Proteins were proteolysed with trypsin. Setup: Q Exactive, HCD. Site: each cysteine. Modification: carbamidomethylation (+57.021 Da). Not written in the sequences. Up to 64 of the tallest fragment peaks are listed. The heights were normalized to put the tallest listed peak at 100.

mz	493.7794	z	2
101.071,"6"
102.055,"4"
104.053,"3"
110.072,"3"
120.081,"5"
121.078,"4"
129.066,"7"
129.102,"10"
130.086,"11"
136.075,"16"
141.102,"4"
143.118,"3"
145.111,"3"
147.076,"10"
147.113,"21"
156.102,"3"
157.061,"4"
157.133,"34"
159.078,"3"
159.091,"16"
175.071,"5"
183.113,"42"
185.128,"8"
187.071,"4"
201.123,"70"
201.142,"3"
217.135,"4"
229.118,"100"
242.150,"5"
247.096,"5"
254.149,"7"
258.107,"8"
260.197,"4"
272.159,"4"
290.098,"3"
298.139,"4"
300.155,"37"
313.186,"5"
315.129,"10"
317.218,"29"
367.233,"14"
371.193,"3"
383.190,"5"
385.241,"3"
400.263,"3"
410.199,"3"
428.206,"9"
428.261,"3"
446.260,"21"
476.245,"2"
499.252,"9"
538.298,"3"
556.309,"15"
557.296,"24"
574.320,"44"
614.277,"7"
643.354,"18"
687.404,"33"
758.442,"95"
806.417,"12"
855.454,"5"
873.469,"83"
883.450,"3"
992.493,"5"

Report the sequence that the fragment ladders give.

The precursor at m/z 493.7794, charge 2+, has a neutral mass of 985.544 Da.

The y series goes from the C-terminus, and its starting value is water plus a proton (19.018):
y1 147.113: +128.095 = K
y2 260.197: +113.084 = L/I
y3 317.218: +57.021 = G
y4 446.260: +129.042 = E
y5 574.320: +128.060 = Q
y6 687.404: +113.084 = L/I
y7 758.442: +71.038 = A
y8 873.469: +115.027 = D
How far from the last y ion to MH+? 113.08 = L/I

Stepping through the b ions from the N-terminus, beginning from a proton (1.007):
b2 229.118: +228.111 = a gap that could be D + L/I, or E + V, or M + P
b3 300.155: +71.037 = A

The peptide comes out as LDAIQEGIK, calculated mass 985.544 Da. The ladders do not distinguish L from I.

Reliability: secure
Ion assignments: 147.113 is y1, 260.197 is y2, 317.218 is y3, 446.260 is y4, 574.320 is y5, 687.404 is y6, 758.442 is y7, 873.469 is y8, 229.118 is b2, 300.155 is b3, 129.102 is y1-H2O, 130.086 is y1-NH3, 556.309 is y5-H2O, 557.296 is y5-NH3, 855.454 is y8-H2O, 201.123 is a2, 272.159 is a3, 157.133 is int(AI-CO), 159.078 is int(DA-CO), 185.128 is int(AI), 187.071 is int(DA), 242.150 is int(IQ), 258.107 is int(QE), 313.186 is int(AIQ), 315.129 is int(QEG), 371.193 is int(IQE), 101.071 is Q immonium, 102.055 is E immonium
Probable co-eluting peptide: SSDSIWYGADRPK (3+, m/z 494.57): 175.071 is b2, 290.098 is b3, 400.263 is y3, 643.354 is y6, 806.417 is y7, 992.493 is y8